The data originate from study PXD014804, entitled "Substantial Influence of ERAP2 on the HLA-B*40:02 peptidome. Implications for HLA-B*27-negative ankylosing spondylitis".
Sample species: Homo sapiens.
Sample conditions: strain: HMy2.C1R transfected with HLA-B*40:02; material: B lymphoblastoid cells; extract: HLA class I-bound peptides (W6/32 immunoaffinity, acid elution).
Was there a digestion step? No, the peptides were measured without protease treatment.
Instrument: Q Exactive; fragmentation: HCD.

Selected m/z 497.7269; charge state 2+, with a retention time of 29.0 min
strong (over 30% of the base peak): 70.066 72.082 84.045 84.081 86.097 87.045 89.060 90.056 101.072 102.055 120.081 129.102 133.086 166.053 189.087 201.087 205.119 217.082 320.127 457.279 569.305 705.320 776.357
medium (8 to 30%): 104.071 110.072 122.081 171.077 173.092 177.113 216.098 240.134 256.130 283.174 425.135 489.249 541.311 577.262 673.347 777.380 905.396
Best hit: KEFGDQAEA - 99%
Modifications: none
Molecular formula: C42H63N11O17
Precursor mass error: -1.1 ppm
Intensity explained: 35%
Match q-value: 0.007
Protein's organism: Homo sapiens
Precursor neutral mass: 993.439 Da
Residues the ladder does not order: K1-D5
Fragment assignments:
90.056	y1+
577.262	b5+
705.320	b6+
776.357	b7+
905.396	b8+
201.087	y2-H2O+
240.134	b2-H2O+
84.045	imm(E-H2O)
84.081	imm(K-NH3)
101.072	imm(Q)
102.055	imm(E)
120.081	imm(F)